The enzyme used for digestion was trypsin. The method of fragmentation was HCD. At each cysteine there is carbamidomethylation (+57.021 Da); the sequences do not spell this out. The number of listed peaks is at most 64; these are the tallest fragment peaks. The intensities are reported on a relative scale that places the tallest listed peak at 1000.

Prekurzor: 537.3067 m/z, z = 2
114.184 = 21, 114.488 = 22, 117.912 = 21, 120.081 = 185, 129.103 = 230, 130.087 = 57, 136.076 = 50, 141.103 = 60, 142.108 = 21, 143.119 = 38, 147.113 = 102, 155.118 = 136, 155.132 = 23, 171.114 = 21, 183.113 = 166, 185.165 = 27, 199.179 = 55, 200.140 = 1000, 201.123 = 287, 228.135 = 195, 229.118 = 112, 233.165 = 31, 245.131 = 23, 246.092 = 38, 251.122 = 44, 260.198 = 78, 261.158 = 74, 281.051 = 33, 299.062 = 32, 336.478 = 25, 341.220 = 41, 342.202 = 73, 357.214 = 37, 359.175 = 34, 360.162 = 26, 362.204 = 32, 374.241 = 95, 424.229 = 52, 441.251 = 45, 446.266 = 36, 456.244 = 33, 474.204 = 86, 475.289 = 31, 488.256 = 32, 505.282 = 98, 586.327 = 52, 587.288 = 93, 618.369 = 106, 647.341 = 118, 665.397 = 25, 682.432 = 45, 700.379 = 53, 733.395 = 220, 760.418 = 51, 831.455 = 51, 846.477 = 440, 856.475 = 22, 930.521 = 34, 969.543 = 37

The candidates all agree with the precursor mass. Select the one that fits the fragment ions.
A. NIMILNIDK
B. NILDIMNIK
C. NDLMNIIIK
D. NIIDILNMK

Pick B, NILDIMNIK.

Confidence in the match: 0.99
Assigned peaks: y1 (147.113) | y2 (260.198) | y3 (374.241) | y4 (505.282) | y5 (618.369) | y6 (733.395) | y7 (846.477) | b2 (228.135) | b3 (341.220) | b4 (456.244) | b6 (700.379) | y1-H2O (129.103) | y1-NH3 (130.087) | y3-NH3 (357.214) | y4-NH3 (488.256) | a2 (200.140) | internal-LD-CO (201.123) | internal-LD (229.118) | internal-IM (245.131) | internal-MN (246.092) | internal-ILD (342.202) | internal-IMN (359.175) | internal-DIM (360.162) | internal-DIMN (474.204)
Likely also present: LKPPFVVALGDLTNK, charge 3, m/z 537.99; its peaks: y2 (261.158) | y3 (362.204) | y4 (475.289) | y6 (647.341) | b6 (682.432) | y7 (760.418) | y8 (831.455)